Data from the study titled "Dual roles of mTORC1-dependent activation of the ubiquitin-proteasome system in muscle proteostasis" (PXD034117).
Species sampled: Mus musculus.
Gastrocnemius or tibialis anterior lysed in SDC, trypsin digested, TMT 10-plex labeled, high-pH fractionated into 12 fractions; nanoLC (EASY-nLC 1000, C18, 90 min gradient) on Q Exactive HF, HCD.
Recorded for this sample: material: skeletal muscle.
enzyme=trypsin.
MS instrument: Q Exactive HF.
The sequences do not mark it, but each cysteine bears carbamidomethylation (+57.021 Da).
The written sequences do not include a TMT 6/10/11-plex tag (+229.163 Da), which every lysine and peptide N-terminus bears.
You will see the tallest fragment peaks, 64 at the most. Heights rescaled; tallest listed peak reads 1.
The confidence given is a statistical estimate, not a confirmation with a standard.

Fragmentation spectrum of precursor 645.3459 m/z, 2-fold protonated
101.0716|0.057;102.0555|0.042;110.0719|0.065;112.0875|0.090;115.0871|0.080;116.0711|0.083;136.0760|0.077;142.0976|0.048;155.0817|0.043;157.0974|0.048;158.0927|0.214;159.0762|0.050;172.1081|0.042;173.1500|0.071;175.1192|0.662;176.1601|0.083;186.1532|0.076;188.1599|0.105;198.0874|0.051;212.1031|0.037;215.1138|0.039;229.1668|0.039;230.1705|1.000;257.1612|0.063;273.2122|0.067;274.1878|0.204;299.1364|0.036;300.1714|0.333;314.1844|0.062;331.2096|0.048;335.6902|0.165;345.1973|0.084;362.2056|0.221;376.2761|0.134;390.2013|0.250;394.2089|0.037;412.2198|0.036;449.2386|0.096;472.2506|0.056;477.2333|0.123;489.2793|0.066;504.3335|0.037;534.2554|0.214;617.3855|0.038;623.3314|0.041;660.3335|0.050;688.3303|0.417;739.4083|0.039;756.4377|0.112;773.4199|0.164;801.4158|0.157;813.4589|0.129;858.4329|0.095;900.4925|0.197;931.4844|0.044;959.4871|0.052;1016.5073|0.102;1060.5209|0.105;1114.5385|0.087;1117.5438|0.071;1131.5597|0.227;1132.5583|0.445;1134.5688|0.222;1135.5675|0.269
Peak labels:
112.0875: imm(R-NH3)
155.0817: internal GP
157.0974: internal GV
158.0927: y(1)-NH3
159.0762: internal GT
175.1192: y(1)
212.1031: internal GPG
230.1705: whole tag
257.1612: y(2)-NH3
274.1878: y(2)
299.1364: internal SGPG
314.1844: y(3)-NH3
331.2096: y(3)
362.2056: a(1)
390.2013: b(1)
449.2386: a(2)
472.2506: y(5)-NH3
477.2333: b(2)
489.2793: y(5)
534.2554: b(3)
660.3335: a(5)
688.3303: b(5)
739.4083: y(8)-NH3
756.4377: y(8)
773.4199: a(6)
801.4158: b(6)
813.4589: y(9)
858.4329: b(7)
900.4925: y(10)
931.4844: a(8)
959.4871: b(8)
1016.5073: b(9)
Rank 1: CSGPGLGTGVR
Reliability: confident, 99%
Calculated monoisotopic mass: 1288.6761 Da; Precursor mass error: +0.9 ppm; Bonds covered: 9 of 10; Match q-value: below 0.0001; Protein's organism: Mus musculus; Residues whose order the peaks leave open: P4-G5